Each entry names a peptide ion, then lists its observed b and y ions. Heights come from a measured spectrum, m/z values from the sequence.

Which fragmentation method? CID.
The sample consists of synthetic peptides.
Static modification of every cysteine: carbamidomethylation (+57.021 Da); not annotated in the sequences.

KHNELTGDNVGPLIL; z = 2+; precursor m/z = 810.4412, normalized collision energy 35
455.323 = 2 y4
512.344 = 3 y5
611.413 = 1 y6
622.331 = 4 b5
631.810 = 2 b12++
688.352 = 21 b13++
723.378 = 4 b6
725.456 = 3 y7
744.894 = 100 b14++
895.427 = 5 b8
897.504 = 1 y9
998.552 = 3 y10
1009.470 = 2 b9
1108.538 = 12 b10
1111.636 = 1 y11
1165.560 = 6 b11
1354.721 = 1 y13

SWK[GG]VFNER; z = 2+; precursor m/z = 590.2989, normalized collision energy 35
175.119 = 3 y1
274.119 = 16 b2
304.162 = 7 y2
418.204 = 25 y3
453.743 = 73 y6++
503.243 = 2 b7++
516.257 = 71 b3
546.783 = 10 y7++
565.273 = 64 y4
615.325 = 26 b4
664.341 = 100 y5
762.393 = 14 b5
876.436 = 5 b6
906.479 = 53 y6
1005.479 = 4 b7

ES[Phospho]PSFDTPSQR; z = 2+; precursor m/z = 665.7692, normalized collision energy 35
297.048 = 4 b2
303.178 = 2 y2
390.210 = 4 y3
469.222 = 2 y8++
481.133 = 1 b4
487.262 = 100 y4
517.749 = 27 y9++
588.310 = 51 y5
601.248 = 6 y10++
628.201 = 10 b5
703.337 = 46 y6
743.228 = 10 b6
844.276 = 3 b7
850.405 = 14 y7
937.437 = 2 y8
941.329 = 1 b8
1034.490 = 12 y9
1156.419 = 1 b10

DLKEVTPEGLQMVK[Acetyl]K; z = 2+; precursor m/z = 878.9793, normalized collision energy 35
317.218 = 7 y2
357.213 = 5 b3
392.216 = 4 b7++
416.287 = 5 y3
423.249 = 3 y7++
485.248 = 2 b9++
486.256 = 13 b4
547.327 = 3 y4
585.324 = 16 b5
586.821 = 2 y10++
636.355 = 3 y11++
675.386 = 4 y5
686.372 = 26 b6
700.876 = 2 y12++
720.874 = 3 b13++
764.924 = 28 y13++
783.425 = 3 b7
788.470 = 3 y6
805.927 = 8 b14++
821.466 = 43 y14++
845.491 = 15 y7
912.467 = 5 b8
974.534 = 3 y8
1071.587 = 100 y9
1082.573 = 5 b10
1172.634 = 59 y10
1210.631 = 4 b11
1271.703 = 27 y11
1341.672 = 4 b12
1400.745 = 20 y12
1440.740 = 7 b13
1610.846 = 5 b14

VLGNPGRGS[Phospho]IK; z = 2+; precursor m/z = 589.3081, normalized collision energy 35
213.160 = 24 b2
260.197 = 26 y2
270.181 = 11 b3
320.663 = 1 y5++
347.703 = 2 b7++
349.173 = 5 y6++
376.214 = 11 b8++
384.224 = 67 b4
397.700 = 14 y7++
427.195 = 8 y3
454.721 = 27 y8++
481.277 = 17 b5
483.232 = 100 y9++
484.217 = 30 y4
516.255 = 4 b10++
538.298 = 32 b6
640.318 = 4 y5
694.399 = 14 b7
697.339 = 20 y6
751.421 = 15 b8
794.392 = 92 y7
908.435 = 5 y8
918.419 = 14 b9
965.456 = 18 y9
1031.503 = 14 b10

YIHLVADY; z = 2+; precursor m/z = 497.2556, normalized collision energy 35
182.081 = 89 y1
277.155 = 2 b2
297.108 = 37 y2
313.687 = 1 b5++
368.145 = 16 y3
406.719 = 36 b7++
414.214 = 6 b3
415.724 = 3 y7++
467.214 = 4 y4
527.298 = 10 b4
580.298 = 3 y5
626.366 = 46 b5
697.403 = 50 b6
717.357 = 7 y6
812.430 = 100 b7
830.441 = 3 y7

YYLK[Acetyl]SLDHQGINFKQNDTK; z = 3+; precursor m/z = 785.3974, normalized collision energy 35
248.160 = 8 y2
303.148 = 1 y5++
305.665 = 1 b4++
327.134 = 9 b2
367.196 = 1 y6++
440.218 = 4 b3
440.730 = 2 y7++
477.230 = 5 y4
497.751 = 3 y8++
554.293 = 2 y9++
582.804 = 4 y10++
595.796 = 1 b9++
605.289 = 4 y5
610.324 = 4 b4
624.306 = 5 b10++
646.833 = 4 y11++
680.848 = 2 b11++
697.356 = 4 b5
715.363 = 16 y12++
733.384 = 5 y6
737.870 = 4 b12++
772.876 = 13 y13++
810.440 = 1 b6
811.404 = 3 b13++
829.418 = 8 y14++
872.934 = 53 y15++
875.452 = 2 b14++
880.452 = 4 y7
925.467 = 3 b7
939.481 = 2 b15++
957.987 = 37 y16++
994.495 = 8 y8
996.502 = 3 b16++
1014.529 = 47 y17++
1054.016 = 100 b17++
1062.526 = 2 b8
1096.061 = 7 y18++
1104.540 = 3 b18++
1107.579 = 1 y9
1164.601 = 4 y10
1190.584 = 3 b9
1247.605 = 2 b10
1360.690 = 4 b11
1429.718 = 1 y12
1474.733 = 1 b12
1621.801 = 1 b13

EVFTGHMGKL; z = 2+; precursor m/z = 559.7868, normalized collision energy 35
229.118 = 19 b2
260.197 = 11 y2
293.163 = 2 y5++
317.218 = 28 y3
321.673 = 2 y6++
372.197 = 12 y7++
376.187 = 5 b3
401.681 = 2 b7++
430.192 = 4 b8++
445.731 = 100 y8++
448.259 = 28 y4
477.234 = 9 b4
494.239 = 74 b9++
495.265 = 34 y9++
534.256 = 3 b5
585.318 = 15 y5
642.339 = 45 y6
671.315 = 13 b6
743.387 = 48 y7
802.355 = 17 b7
859.377 = 12 b8
890.455 = 76 y8
987.472 = 9 b9
989.524 = 1 y9

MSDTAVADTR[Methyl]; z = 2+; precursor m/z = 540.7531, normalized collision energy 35
189.135 = 5 y1
219.080 = 7 b2
290.182 = 34 y2
334.107 = 8 b3
374.203 = 1 y7++
405.209 = 29 y3
431.717 = 4 y8++
435.154 = 30 b4
475.233 = 4 y9++
476.246 = 82 y4
506.192 = 52 b5
575.315 = 100 y5
605.260 = 43 b6
646.352 = 36 y6
676.297 = 19 b7
747.400 = 13 y7
791.324 = 18 b8
862.427 = 24 y8
892.372 = 4 b9
949.458 = 14 y9

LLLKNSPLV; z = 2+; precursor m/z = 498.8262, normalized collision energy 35
227.175 = 37 b2
328.223 = 13 y3
329.200 = 2 y6++
340.259 = 8 b3
383.745 = 23 b7++
385.742 = 7 y7++
415.255 = 2 y4
440.287 = 54 b8++
442.284 = 6 y8++
468.354 = 2 b4
529.298 = 2 y5
582.397 = 2 b5
657.393 = 18 y6
669.429 = 10 b6
766.482 = 3 b7
770.477 = 100 y7
879.566 = 22 b8
883.561 = 2 y8